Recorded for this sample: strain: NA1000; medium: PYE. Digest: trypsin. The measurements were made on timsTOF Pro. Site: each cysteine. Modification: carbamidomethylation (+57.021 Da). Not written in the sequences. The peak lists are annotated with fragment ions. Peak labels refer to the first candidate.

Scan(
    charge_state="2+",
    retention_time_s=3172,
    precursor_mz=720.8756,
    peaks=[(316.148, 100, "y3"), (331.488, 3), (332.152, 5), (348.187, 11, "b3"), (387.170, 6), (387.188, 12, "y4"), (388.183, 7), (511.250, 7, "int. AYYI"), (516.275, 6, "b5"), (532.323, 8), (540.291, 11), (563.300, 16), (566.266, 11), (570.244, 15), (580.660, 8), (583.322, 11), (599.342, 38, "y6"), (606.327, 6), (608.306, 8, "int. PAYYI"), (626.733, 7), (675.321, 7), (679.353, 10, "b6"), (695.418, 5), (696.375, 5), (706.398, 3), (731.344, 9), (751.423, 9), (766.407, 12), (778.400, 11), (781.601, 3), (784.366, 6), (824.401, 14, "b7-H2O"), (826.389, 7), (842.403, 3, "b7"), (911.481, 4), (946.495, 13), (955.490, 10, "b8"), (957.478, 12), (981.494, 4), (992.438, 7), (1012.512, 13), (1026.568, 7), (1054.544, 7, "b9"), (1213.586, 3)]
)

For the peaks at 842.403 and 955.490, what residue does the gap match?
The separation is 113.087, consistent with leucine or isoleucine (L/I) at residue mass 113.084.

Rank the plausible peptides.
YALPAYYIVAPAE (very high, 99%)

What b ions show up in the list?
b3, b5, b6, b7, b8 and b9.

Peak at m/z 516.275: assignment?
At m/z 516.275: b5, corresponding to the first 5 residues (YALPA), charge 1+.

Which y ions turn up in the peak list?
y3, y4 and y6.